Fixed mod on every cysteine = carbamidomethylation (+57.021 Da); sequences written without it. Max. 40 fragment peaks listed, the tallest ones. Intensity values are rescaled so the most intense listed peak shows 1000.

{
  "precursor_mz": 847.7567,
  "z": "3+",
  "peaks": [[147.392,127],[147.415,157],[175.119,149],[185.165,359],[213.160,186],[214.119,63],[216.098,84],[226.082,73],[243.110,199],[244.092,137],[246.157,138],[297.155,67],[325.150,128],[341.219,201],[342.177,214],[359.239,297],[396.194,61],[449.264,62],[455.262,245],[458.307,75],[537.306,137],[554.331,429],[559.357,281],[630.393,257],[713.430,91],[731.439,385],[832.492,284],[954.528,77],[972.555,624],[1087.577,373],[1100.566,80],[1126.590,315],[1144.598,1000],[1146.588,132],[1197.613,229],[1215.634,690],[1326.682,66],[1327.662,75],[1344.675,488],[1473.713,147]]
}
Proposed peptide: LVQNVANNTNEEAGDGT(-h2o)TTATVLAR - 0.85; none of these - 0.15
Elemental formula: C104H173N33O41
Intensity explained: 90%
Bonds covered: 18 of 24
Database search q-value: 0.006
Observed mass: 2540.248 Da
Residues the ladder does not order: L1-V2, A6-N10, G16-T17
Peak assignments: 175.12 y1; 185.17 a2; 213.16 b2; 214.12 internal-NV; 216.10 internal-NT; 226.08 internal-NE-18; 243.11 internal-QN; 244.09 internal-NE; 246.16 y2; 341.22 b3; 342.18 internal-VQN; 359.24 y3; 449.26 y9-18^2; 455.26 b4; 458.31 y4; 537.31 b5-17; 554.33 b5; 559.36 y5; 630.39 y6; 713.43 y7-18; 731.44 y7; 832.49 y8; 972.56 y10; 1087.58 y11; 1126.59 y12-18; 1144.60 y12; 1197.61 y13-18; 1215.63 y13; 1327.66 y14-17; 1344.68 y14; 1473.71 y15

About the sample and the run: The study's record names Spodoptera frugiperda and Trichoplusia ni. Sample conditions: strain: High Five; material: cells; extract: tryptic peptides, high pH reversed-phase prefractionated; method: MaxQuant Andromeda peak list, HCD FTMS. Proteins were cut into peptides with trypsin. Fragment peaks have been charge-reduced to 1+ wherever their charge could be determined.